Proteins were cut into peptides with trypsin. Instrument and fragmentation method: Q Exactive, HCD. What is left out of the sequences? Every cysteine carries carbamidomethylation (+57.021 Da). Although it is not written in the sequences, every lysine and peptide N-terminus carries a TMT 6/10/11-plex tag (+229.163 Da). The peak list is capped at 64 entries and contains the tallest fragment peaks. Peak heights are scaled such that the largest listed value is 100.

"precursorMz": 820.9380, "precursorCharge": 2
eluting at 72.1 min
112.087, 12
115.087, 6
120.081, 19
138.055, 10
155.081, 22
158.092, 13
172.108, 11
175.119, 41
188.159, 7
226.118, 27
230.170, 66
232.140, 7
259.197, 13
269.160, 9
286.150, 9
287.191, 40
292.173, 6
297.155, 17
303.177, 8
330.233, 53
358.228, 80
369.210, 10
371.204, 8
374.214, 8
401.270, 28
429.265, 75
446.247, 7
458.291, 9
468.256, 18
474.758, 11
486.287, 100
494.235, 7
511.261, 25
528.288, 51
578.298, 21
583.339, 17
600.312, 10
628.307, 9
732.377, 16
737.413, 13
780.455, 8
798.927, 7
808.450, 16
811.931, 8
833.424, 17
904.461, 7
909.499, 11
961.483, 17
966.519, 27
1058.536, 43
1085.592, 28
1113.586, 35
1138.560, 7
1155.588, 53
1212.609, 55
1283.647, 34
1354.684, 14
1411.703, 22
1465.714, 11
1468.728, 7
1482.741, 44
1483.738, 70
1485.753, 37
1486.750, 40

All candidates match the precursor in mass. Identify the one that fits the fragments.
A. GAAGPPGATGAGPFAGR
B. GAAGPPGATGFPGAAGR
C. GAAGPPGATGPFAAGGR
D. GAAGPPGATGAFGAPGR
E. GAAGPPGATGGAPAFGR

GAAGPPGATGFPGAAGR, labeled B.

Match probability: 0.99
Annotation: b4 486.287; b2 358.228; b3 429.265; whole tag 230.170; y14 1212.609; a2 330.233; y13 1155.588; y6 528.288; y12 1058.536; y1 175.119; b1 287.191; b11 1113.586; y15 1283.647; a3 401.270; a11 1085.592; b10 966.519; AGP internal 226.118; y6-17 511.261; GP internal 155.081; y13^2+ 578.298; imm F 120.081; AAGP internal 297.155; b5 583.339; y9 833.424; y11 961.483; b8 808.450; y8 732.377; y16 1354.684; y1-17 158.092; b7 737.413; a1 259.197; imm R-17 112.087; b9 909.499; y3-17 286.150; a4 458.291; y3 303.177; parent-18^2+ 811.931; a8 780.455; y4 374.214; y10 904.461; y13-17 1138.560; y2 232.140